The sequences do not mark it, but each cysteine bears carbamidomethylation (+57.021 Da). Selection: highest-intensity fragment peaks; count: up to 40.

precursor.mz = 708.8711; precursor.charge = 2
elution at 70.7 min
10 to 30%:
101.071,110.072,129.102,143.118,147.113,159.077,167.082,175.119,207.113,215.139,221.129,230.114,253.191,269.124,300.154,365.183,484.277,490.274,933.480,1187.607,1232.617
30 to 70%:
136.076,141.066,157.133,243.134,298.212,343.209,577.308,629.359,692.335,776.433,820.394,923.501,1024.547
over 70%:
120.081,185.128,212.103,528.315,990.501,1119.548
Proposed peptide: LAIEGLQDSFPAR
Estimated confidence: fairly confident
Modifications: none
Elemental formula: C63H101N17O20
Calculated mass: 1415.7409 Da
Mass error: -9.3 ppm
Explained intensity: 54%
Bonds covered: 10 of 12
Measured neutral mass: 1415.728 Da
Explained peaks: y9 at 990.501; b2 at 185.128; F immonium at 120.081; y10 at 1119.548; y7 at 820.394; y3 at 343.209; a2 at 157.133; y5 at 577.308; y6 at 692.335; internal IE at 243.134; b3 at 298.212; internal IE-CO at 215.139; y1 at 175.119; internal IEG at 300.154; y8 at 933.480; b5 at 484.277; y4 at 490.274; Q immonium at 101.071; y11 at 1232.617

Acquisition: Biological source: Mus musculus. Experimental condition: material: brain tryptic digest; dose: 100 ng peptide injected. Protein cleavage by trypsin. MS2 spectra: HCD, acquired on Q Exactive.